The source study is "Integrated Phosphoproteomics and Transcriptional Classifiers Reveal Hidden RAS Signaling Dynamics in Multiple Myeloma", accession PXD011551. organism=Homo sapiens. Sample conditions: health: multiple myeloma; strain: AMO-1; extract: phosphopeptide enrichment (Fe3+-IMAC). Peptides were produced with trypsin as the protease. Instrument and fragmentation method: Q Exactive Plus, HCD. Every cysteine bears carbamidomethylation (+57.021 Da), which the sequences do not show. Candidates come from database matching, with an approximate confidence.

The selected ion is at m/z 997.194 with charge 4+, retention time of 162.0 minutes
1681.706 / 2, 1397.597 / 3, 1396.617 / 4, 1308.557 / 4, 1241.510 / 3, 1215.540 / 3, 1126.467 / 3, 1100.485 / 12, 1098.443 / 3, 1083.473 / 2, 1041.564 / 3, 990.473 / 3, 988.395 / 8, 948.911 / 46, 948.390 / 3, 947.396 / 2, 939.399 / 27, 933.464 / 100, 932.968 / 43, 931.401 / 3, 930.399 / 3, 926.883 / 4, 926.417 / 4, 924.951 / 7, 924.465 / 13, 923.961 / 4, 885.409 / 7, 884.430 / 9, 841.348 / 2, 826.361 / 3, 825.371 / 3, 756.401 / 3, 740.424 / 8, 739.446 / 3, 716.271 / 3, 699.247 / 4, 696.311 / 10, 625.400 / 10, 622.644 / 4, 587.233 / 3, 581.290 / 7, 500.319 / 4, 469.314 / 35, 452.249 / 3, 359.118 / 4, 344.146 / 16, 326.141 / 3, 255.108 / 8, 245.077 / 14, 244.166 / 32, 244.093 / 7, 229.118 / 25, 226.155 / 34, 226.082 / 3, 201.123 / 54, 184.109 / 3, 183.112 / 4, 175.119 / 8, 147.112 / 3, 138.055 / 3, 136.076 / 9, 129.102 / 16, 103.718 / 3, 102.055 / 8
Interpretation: DLDENEVERPEEENAS[Phospho]ANPPSGIEDETAENGVPKPK [strong]
Theoretical neutral mass: 3984.7386 Da; Intensity explained: 55%; Bonds covered: 13 of 35; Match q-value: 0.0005; Protein: Pre-mRNA 3'-end-processing factor FIP1 (FIP1L1, Q6UN15); Location: 42-77; Organism: Homo sapiens; Measured neutral mass: 3984.747 Da
Fragment assignments: 102.055 = imm(E); 129.102 = y1-H2O; 147.112 = y1; 201.123 = a2; 226.082 = int. EN-H2O; 226.155 = y2-H2O; 229.118 = b2; 244.093 = int. EN; 244.166 = y2; 245.077 = int. DE; 344.146 = b3; 359.118 = int. DEN; 452.249 = int. PPSGI; 469.314 = y4; 581.290 = int. PPSGIE; 587.233 = b5; 625.400 = y6; 699.247 = b6-NH3; 716.271 = b6; 739.446 = y7; 841.348 = b14-NH3 2+; 884.430 = y17 2+; 923.961 = y18-H2O 2+; 924.465 = y18-NH3 2+; 930.399 = y26 3+; 932.968 = y18 2+; 1083.473 = b9-NH3; 1100.485 = b9; 1308.557 = b11-H2O; 1681.706 = b14-NH3